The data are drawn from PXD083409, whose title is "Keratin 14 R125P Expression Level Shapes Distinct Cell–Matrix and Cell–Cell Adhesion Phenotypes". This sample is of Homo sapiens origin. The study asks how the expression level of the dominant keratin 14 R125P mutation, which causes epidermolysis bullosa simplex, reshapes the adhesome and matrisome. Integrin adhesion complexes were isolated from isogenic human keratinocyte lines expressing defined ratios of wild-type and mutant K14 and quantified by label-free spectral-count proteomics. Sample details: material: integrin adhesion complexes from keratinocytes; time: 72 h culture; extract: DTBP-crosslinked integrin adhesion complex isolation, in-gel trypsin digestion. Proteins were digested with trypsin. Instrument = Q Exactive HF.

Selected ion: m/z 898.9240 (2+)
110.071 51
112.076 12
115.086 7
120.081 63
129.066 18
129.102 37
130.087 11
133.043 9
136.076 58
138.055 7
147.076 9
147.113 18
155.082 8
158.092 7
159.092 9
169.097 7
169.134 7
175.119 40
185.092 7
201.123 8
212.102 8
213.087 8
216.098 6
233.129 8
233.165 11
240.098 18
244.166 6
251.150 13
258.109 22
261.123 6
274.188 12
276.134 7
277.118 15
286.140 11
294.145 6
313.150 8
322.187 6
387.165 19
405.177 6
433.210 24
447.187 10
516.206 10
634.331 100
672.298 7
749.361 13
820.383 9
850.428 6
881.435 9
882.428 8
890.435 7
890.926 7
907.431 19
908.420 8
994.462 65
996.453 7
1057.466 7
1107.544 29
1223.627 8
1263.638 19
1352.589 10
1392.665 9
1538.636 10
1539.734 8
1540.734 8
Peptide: EQFEK[Formyl]ISSADPSGAFR, strong
Theoretical neutral mass: 1795.8377 Da | Bonds covered: 10 of 15 | Protein: Laminin subunit beta-3 (LAMB3, Q13751) | Organism: Homo sapiens | Observed mass: 1795.833 Da | Order not shown by the fragments: E1-Q2, S8-A9, P11-A14
Explained peaks: 120.081 imm F | 129.066 GA internal | 158.092 y1-NH3 | 175.119 y1 | 185.092 PS internal | 201.123 IS internal | 213.087 DP internal | 216.098 SGA internal | 240.098 b2-H2O | 258.109 b2 | 276.134 QF internal | 277.118 FE internal | 286.140 EK[Formyl] internal | 313.150 PSGA internal | 322.187 y2 | 387.165 b3-H2O | 405.177 b3 | 433.210 FEK[Formyl] internal | 516.206 b4-H2O | 634.331 y6 | 672.298 b5-H2O | 749.361 y7 | 890.435 b7 | 907.431 y9 | 994.462 y10 | 1107.544 y11 | 1263.638 y12 | 1392.665 y13 | 1539.734 y14 | 1540.734 y14 M+1